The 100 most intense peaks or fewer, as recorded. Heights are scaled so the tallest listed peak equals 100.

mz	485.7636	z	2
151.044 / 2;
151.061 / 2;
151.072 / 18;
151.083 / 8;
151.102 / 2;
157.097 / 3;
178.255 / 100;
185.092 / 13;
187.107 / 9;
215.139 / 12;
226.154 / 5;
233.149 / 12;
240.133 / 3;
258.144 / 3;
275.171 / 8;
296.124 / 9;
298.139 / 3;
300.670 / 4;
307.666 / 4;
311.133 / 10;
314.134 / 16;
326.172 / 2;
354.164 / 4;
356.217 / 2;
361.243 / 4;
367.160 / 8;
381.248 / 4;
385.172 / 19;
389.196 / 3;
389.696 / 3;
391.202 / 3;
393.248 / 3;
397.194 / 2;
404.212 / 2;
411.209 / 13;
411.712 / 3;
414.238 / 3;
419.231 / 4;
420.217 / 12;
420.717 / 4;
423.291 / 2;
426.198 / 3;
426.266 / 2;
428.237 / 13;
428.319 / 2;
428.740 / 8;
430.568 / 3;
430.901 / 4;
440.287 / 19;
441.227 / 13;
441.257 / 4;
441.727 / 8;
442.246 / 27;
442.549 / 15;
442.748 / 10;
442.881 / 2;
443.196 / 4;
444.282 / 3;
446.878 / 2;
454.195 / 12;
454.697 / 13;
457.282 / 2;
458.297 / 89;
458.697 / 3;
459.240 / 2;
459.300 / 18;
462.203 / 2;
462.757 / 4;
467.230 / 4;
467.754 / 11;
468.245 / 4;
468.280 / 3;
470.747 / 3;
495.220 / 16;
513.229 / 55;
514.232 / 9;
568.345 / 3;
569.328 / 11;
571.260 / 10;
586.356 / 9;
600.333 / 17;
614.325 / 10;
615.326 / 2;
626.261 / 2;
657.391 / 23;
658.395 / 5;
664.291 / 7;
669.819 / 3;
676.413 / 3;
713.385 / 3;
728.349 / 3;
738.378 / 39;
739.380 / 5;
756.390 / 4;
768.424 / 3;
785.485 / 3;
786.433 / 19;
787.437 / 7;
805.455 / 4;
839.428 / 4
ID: SPEAQPKTL (99%)
Modifications: none; Molecular formula: C42H71N11O15; Explained intensity: 54%; Bonds covered: 8 of 8; Source protein: Double-stranded RNA-specific adenosine deaminase (ADAR, P55265); Location: 825-833; Species: Homo sapiens; Observed mass: 969.513 Da; Order not fixed by the main ion series: none
Peaks accounted for:
| m/z | ion |
|---|---|
| 157.097 | a2 |
| 185.092 | b2 |
| 215.139 | y2-H2O |
| 226.154 | int(PK) |
| 233.149 | y2 |
| 296.124 | b3-H2O |
| 298.139 | int(PEA) |
| 314.134 | b3 |
| 361.243 | y3 |
| 367.160 | b4-H2O |
| 385.172 | b4 |
| 411.209 | b8-H2O++ |
| 411.712 | b8-H2O++ isotope |
| 420.217 | b8++ |
| 420.717 | b8++ isotope |
| 426.198 | int(PEAQ) |
| 440.287 | y4-H2O |
| 442.246 | y8++ |
| 442.748 | y8++ isotope |
| 458.297 | y4 |
| 459.300 | y4 isotope |
| 495.220 | b5-H2O |
| 513.229 | b5 |
| 514.232 | b5 isotope |
| 568.345 | y5-H2O |
| 569.328 | y5-NH3 |
| 586.356 | y5 |
| 657.391 | y6 |
| 658.395 | y6 isotope |
| 738.378 | b7 |
| 739.380 | b7 isotope |
| 768.424 | y7-H2O |
| 786.433 | y7 |
| 787.437 | y7 isotope |
| 839.428 | b8 |

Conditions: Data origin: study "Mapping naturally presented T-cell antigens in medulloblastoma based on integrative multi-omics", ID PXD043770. Species sampled: Homo sapiens. Experimental condition: material: brain tumor tissue; clinical group: medulloblastoma; extract: HLA class I immunoprecipitation (W6/32). Take into account that no protease digestion was applied to these peptides. How were the spectra acquired? On Orbitrap Fusion Lumos, using CID.